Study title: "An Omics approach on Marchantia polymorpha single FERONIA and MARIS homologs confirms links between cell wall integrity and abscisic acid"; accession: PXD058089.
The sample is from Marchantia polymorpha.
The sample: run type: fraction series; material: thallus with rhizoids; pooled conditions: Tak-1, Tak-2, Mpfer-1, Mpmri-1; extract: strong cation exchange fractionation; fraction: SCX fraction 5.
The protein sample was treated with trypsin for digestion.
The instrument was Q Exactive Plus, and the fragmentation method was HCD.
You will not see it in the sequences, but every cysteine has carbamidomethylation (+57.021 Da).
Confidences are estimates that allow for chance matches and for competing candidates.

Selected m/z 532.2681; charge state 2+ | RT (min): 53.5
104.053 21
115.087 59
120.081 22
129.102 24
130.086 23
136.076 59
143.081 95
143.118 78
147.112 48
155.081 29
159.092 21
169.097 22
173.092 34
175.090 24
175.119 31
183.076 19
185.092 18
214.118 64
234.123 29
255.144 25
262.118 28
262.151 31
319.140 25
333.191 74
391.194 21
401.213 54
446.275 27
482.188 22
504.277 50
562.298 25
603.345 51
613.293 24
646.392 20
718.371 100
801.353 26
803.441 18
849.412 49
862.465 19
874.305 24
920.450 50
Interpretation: EMLQTGAWK
Probability: 0.98
Alternatives: none found
Formula: C47H74N12O14S
Calculated mass: 1062.5168 Da
Mass error: +4.5 ppm
Intensity explained: 17%
Backbone bonds with an ion: 4 of 8
Order not fixed by the main ion series: E1-M2, L3-Q4, T5-A7
Annotation:
104.053 21 imm. M
115.087 59 n/a
120.081 22 n/a
129.102 24 y1-H2O
130.086 23 y1-NH3
136.076 59 n/a
143.081 95 n/a
143.118 78 n/a
147.112 48 y1
155.081 29 n/a
159.092 21 imm. W
169.097 22 n/a
173.092 34 n/a
175.090 24 n/a
175.119 31 n/a
183.076 19 n/a
185.092 18 n/a
214.118 64 n/a
234.123 29 n/a
255.144 25 n/a
262.118 28 n/a
262.151 31 n/a
319.140 25 n/a
333.191 74 y2
391.194 21 n/a
401.213 54 n/a
446.275 27 n/a
482.188 22 n/a
504.277 50 n/a
562.298 25 y5
603.345 51 n/a
613.293 24 n/a
646.392 20 n/a
718.371 100 n/a
801.353 26 n/a
803.441 18 y7
849.412 49 n/a
862.465 19 n/a
874.305 24 n/a
920.450 50 n/a